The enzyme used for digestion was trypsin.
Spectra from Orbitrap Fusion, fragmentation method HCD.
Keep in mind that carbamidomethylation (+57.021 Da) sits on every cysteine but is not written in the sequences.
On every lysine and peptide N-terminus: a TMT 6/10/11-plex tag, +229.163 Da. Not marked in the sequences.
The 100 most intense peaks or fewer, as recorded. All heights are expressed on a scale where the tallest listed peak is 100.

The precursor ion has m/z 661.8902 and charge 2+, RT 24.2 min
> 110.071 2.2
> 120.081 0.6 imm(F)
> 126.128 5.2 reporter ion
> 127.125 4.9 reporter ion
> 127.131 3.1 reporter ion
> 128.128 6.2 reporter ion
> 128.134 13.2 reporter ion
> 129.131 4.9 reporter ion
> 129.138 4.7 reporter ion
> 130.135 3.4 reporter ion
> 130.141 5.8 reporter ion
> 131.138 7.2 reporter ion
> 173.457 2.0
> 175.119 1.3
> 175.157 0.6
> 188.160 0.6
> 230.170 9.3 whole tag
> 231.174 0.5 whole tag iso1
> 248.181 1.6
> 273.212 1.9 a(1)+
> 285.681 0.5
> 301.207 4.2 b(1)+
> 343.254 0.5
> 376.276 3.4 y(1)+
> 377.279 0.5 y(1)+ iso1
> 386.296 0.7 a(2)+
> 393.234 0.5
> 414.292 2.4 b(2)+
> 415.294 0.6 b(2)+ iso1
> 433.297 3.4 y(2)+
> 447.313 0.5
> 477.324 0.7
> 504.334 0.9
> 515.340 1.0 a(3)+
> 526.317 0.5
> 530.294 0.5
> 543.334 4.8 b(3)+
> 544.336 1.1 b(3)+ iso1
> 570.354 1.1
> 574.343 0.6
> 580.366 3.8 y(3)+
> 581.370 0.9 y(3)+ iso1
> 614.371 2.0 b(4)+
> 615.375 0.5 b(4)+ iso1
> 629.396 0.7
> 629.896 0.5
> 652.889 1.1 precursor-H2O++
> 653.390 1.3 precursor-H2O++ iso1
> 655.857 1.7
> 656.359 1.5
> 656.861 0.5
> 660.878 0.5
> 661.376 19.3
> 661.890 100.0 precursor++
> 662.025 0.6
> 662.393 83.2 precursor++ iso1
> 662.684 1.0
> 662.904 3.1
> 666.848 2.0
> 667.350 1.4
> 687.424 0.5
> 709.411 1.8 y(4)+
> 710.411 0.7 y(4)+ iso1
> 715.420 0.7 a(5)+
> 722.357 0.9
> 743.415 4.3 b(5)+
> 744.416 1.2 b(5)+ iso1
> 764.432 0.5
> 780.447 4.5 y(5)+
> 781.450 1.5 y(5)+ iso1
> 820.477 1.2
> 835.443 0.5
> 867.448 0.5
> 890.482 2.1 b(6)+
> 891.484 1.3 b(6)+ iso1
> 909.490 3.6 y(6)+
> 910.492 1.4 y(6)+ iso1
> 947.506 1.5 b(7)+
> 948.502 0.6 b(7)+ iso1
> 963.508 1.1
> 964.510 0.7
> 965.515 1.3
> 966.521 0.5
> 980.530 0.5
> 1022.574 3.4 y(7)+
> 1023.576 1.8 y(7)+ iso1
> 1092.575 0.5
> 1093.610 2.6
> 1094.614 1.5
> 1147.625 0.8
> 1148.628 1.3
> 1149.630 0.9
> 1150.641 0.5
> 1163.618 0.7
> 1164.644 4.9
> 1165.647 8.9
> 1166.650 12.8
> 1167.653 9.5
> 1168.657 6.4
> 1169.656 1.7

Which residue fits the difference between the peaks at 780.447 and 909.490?
Subtraction gives 129.043, which matches the residue mass of glutamate (E) (129.043).

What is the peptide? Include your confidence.
ALEAEFGK
P(correct): 99%